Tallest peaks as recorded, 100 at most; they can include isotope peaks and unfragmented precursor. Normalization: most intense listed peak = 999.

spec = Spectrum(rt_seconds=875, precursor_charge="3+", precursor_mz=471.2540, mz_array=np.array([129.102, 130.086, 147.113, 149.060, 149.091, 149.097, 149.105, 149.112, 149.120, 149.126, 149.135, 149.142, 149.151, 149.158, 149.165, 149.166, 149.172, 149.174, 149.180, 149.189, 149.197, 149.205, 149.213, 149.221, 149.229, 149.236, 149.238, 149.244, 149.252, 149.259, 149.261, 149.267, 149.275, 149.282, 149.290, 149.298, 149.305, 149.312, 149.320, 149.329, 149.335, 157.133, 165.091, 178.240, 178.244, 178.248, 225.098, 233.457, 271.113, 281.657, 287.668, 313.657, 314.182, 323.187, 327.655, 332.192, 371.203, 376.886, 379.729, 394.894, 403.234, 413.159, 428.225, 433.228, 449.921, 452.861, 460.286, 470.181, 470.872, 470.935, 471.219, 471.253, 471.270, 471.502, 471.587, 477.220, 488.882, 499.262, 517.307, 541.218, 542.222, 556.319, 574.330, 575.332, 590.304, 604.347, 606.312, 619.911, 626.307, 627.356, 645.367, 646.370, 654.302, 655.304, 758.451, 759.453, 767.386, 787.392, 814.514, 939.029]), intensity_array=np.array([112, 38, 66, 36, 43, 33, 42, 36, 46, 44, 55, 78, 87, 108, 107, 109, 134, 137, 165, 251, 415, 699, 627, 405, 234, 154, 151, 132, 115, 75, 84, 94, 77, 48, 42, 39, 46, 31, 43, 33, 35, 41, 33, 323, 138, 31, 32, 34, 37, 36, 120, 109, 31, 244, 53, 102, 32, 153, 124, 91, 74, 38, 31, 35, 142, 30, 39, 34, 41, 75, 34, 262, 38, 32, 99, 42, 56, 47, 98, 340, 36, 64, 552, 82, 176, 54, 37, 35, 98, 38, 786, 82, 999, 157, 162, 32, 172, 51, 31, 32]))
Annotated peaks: 129.102 [y1-H2O]; 130.086 [y1-NH3]; 147.113 [y1]; 271.113 [b6 2+]; 287.668 [y7 2+]; 314.182 [y4-H2O]; 323.187 [y8 2+]; 327.655 [b7 2+]; 332.192 [y4]; 379.729 [y9 2+]; 403.234 [y14 3+]; 413.159 [b4]; 449.921 [precursor-CH4SO 3+]; 460.286 [y5]; 471.253 [precursor 3+]; 471.587 [precursor 3+ isotope]; 477.220 [b6-CH4SO]; 517.307 [y6]; 541.218 [b6]; 542.222 [b6 isotope]; 574.330 [y7]; 575.332 [y7 isotope]; 590.304 [b7-CH4SO]; 604.347 [y14 2+]; 626.307 [a7]; 645.367 [y8]; 646.370 [y8 isotope]; 654.302 [b7]; 655.304 [b7 isotope]; 758.451 [y9]; 759.453 [y9 isotope]; 767.386 [b8]
Interpretation: M[Oxidation]GHAGAIIAGGKGGAK [firm]
Molecular formula: C59H102N20O18S
Calculated monoisotopic mass: 1410.7402 Da
Error: +0.0 ppm
Matched intensity: 44%
Cleavages seen: 10 of 15
Organism: Homo sapiens
Neutral mass: 1410.740 Da

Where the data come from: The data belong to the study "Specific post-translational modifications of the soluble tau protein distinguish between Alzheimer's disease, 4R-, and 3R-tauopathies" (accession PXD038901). The biological source of the sample is Homo sapiens. Experimental condition: material: post mortem brain cortex. Proteins were proteolysed with trypsin. Fragmentation by HCD; spectra measured on Orbitrap Fusion Lumos.